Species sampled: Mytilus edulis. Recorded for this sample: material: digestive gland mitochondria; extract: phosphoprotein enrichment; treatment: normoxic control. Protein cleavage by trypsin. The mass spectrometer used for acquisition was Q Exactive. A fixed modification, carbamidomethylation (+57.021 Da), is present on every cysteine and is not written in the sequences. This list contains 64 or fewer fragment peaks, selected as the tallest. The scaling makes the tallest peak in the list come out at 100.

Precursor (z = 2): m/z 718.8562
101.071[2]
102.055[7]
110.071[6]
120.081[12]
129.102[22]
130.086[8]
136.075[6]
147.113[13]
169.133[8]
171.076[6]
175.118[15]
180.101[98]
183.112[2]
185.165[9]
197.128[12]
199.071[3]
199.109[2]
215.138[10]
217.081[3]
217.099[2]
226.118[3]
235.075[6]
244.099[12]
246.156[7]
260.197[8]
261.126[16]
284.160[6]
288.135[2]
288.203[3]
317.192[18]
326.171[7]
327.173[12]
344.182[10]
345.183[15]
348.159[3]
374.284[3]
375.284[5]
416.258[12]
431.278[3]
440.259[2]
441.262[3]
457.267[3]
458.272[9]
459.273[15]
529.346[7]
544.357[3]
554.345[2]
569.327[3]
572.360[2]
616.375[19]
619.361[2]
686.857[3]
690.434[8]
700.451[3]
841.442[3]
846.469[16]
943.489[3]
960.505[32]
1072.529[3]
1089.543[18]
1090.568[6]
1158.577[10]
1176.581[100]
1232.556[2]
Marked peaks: 1176.581 -> y11+, 960.505 -> y9+, 616.375 -> y6+, 1089.543 -> y10+, 317.192 -> y3+, 846.469 -> y8+, 261.126 -> b2+, 175.118 -> y1+, 197.128 -> b2-CH4SO+, 416.258 -> y4+, 1158.577 -> y11-H2O+, 102.055 -> immonium E, 246.156 -> y2+, 529.346 -> y5+, 284.160 -> b3-CH4SO+, 235.075 -> int. M(+15.99)S, 199.071 -> int. SE-H2O, 686.857 -> p-CH4SO++, 217.081 -> int. SE, 1072.529 -> y10-NH3+, 348.159 -> b3+, 943.489 -> y9-NH3+
Suggested sequence: LM(+15.99)SENETSLVAAR
Match confidence: 99%
Precursor error: +0.1 ppm
Intensity explained: 47%
Backbone bonds with an ion: 10 of 12
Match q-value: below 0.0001